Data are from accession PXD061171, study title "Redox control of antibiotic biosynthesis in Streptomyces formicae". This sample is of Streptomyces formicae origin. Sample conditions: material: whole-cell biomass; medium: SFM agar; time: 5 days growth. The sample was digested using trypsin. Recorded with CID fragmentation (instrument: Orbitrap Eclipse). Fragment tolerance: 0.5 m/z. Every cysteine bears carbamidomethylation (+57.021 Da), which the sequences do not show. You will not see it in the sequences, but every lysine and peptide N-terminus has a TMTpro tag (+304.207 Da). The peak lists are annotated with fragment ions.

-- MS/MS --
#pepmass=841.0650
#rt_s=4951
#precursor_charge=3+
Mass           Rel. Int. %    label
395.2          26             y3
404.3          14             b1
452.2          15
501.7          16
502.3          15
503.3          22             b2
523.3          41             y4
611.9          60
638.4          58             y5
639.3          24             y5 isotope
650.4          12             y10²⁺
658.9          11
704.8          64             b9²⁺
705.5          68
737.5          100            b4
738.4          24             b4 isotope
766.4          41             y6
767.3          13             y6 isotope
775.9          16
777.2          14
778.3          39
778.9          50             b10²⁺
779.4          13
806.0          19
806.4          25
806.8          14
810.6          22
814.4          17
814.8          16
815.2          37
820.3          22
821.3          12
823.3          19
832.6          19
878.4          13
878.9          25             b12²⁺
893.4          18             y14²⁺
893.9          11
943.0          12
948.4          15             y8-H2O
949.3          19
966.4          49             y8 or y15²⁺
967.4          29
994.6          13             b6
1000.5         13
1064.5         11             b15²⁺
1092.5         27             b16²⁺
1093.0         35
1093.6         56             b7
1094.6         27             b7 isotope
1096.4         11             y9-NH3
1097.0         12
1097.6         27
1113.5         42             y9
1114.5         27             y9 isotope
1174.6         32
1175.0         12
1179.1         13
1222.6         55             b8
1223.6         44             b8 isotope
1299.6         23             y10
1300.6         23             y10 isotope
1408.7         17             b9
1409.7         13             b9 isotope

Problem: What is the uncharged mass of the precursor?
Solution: Evaluating 3 × (m/z − 1.00728) gives 2520.173 Da.

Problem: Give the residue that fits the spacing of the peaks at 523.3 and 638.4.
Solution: The match is aspartate (D): gap 115.1, residue mass 115.0.

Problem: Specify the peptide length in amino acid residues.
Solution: Peptide length = 18 residues.

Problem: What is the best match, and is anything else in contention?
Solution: VVSM[+15.9949]PCVEWFEAQDQGYR (prob. 0.99)

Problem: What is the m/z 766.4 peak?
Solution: The signal at m/z 766.4 corresponds to y6, namely the last 6 residues (QDQGYR), charge 1+.

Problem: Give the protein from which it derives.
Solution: Transketolase (KY5_1859, A0A291Q5W8), residues 607 to 624.